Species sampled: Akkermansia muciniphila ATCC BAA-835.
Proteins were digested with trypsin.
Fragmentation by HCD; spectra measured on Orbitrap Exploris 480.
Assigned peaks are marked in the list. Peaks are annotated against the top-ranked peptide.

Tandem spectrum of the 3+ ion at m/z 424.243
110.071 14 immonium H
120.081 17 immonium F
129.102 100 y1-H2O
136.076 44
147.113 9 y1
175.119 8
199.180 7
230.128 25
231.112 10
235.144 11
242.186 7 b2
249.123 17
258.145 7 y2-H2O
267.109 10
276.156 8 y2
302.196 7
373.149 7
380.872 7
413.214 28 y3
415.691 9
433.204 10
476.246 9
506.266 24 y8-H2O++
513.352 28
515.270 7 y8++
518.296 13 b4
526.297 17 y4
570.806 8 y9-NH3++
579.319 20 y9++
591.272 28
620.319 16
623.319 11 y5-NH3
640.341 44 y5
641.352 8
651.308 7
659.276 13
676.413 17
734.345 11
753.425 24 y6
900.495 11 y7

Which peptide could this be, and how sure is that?
LKEFINLHEK, 0.99

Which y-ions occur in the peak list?
y1, y2, y3, y4, y5, y6, y7, y8 and y9.

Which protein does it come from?
Uncharacterized protein (Amuc_1169, B2URA9), residues 243 to 252.

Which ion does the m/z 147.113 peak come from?
The peak at m/z 147.113 is the ion y1, which here means the last residue (K), charge 1+.